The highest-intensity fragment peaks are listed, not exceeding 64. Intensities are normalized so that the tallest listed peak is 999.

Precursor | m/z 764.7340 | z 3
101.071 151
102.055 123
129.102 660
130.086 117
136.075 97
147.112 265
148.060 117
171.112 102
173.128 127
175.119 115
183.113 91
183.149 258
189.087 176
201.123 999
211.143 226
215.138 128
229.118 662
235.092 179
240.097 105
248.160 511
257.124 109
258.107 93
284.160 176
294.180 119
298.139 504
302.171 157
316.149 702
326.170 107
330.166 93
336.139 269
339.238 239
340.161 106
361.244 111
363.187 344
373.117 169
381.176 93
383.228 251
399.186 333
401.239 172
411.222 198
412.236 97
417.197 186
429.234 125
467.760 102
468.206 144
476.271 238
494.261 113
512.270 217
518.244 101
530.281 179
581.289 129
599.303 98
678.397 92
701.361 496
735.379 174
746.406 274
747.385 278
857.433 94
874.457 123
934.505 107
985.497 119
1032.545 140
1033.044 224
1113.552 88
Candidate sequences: {"VEPLKPNQQQQQQGNVIDTK": "probable"}
Molecular formula: C97H162N30O34
Calculated monoisotopic mass: 2291.1870 Da
Share of listed intensity explained: 47%
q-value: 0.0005
Protein's organism: Drosophila melanogaster
Precursor neutral mass: 2291.180 Da
Order taken from the database: V1-E2, L4-Q12, G14-V16
Interpreted peaks: 201.123 a2+; 229.118 b2+; 129.102 y1-H2O+; 248.160 y2+; 701.361 b12-NH3++; 363.187 y3+; 746.406 y7+; 147.112 y1+; 339.238 int PLK; 476.271 y4+; 1033.044 y18++ iso1; 101.071 immonium Q; 1032.545 y18++; 429.234 int VIDT; 874.457 y8+; 102.055 immonium E; 985.497 y9-NH3+; 130.086 y1-NH3+; 326.170 b3+; 340.161 int PNQ; 857.433 y8-NH3+; 330.166 int IDT; 1113.552 y10-NH3+

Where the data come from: Derived from Drosophila melanogaster. Proteolytic enzyme: trypsin. Acquired on Q Exactive with HCD.